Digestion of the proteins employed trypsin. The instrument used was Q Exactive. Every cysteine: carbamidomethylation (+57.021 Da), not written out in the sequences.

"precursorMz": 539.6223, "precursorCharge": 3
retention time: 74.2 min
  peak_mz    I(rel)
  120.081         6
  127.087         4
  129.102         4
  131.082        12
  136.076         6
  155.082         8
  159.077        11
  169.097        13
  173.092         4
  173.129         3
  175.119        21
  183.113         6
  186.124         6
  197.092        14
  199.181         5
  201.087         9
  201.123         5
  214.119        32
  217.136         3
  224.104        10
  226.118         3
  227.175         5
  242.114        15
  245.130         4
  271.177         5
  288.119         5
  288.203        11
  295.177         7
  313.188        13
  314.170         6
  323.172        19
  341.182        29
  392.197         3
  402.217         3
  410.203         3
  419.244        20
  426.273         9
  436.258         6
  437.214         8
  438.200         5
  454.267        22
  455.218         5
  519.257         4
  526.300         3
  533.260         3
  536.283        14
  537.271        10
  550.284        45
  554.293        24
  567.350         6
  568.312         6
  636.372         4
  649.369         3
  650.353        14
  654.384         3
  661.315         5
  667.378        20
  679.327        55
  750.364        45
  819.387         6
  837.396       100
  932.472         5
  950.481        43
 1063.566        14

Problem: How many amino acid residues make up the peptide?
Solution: Peptide length = 15 residues.

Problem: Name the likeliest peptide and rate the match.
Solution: VNPGSVILSAEMMLR (confidence 99%)

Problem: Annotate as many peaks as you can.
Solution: y1 = 175.119, y2 = 288.203, y3 = 419.244, y4 = 550.284, y5 = 679.327, y6 = 750.364, y7 = 837.396, y8 = 950.481, y9 = 1063.566, b2 = 214.119, b6 = 554.293, b7 = 667.378, y2-NH3 = 271.177, y3-NH3 = 402.217, y4-NH3 = 533.260, y5-H2O = 661.315, y7-H2O = 819.387, y8-H2O = 932.472, b2-NH3 = 197.092, b5-H2O = 437.214, b5-NH3 = 438.200, b6-H2O = 536.283, b6-NH3 = 537.271, b7-H2O = 649.369, b7-NH3 = 650.353, a2 = 186.124, a6 = 526.300, int. PG-CO = 127.087, int. SA-CO = 131.082, int. PG = 155.082, int. SA = 159.077, int. AE-CO = 173.092, int. LS-CO = 173.129, int. LS-H2O = 183.113, int. IL-CO = 199.181, int. AE = 201.087, int. LS = 201.123, int. ML-CO = 217.136, int. PGS-H2O = 224.104, int. IL = 227.175, int. PGS = 242.114, int. ML = 245.130, int. SAE = 288.119, int. PGSV = 341.182, int. PGSVI = 454.267, int. PGSVIL = 567.350

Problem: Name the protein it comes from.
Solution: Isocitrate dehydrogenase [NADP] (GPY51_01380, A0A6L9JME1), residues 352 to 366.